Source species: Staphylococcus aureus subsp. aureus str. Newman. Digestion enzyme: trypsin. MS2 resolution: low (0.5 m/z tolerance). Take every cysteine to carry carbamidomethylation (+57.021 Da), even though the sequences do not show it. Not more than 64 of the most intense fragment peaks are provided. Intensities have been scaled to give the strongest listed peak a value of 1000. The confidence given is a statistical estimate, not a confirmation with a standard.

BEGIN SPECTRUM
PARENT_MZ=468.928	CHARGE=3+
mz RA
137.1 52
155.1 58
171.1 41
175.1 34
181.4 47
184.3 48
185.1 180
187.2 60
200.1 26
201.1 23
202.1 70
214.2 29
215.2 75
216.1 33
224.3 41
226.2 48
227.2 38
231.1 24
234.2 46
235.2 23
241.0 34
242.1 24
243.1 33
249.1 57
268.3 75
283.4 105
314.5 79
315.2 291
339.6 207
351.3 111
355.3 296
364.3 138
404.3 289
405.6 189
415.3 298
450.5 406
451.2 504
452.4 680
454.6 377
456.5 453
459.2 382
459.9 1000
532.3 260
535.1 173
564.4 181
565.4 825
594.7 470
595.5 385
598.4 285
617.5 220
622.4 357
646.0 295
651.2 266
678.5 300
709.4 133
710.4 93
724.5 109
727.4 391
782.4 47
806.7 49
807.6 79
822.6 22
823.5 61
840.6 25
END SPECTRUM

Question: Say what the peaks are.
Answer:
* 185.1 = y1 +R(+10)
* 355.3 = y3 +GL
* 598.4 = y5 +EN
* 727.4 = y6 +E
* 364.3 = y6 2+
* 840.6 = y7 +I
* 535.1 = y9 2+ +EV
* 565.4 = b5
* 283.4 = b5 2+
* 678.5 = b6 +I
* 339.6 = b6 2+
* 807.6 = b7 +E
* 404.3 = b7 2+
* 451.2 = y4-H2O
* 709.4 = y6-H2O
* 459.9 = b8-H2O 2+

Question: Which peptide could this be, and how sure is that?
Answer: R(+10)LGEVIEENGLR(+10) (99%)

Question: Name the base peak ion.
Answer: The signal at m/z 459.9 corresponds to b8-H2O 2+, namely the first 8 residues (RLGEVIEE), charge 2+ after loss of water.

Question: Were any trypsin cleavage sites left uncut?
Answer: No.

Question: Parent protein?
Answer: diphosphomevalonate decarboxylase (mvaD, A0A0H3K6I2), residues 231 to 242.

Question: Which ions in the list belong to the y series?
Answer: y1, y3, y5, y6, y7 and y9.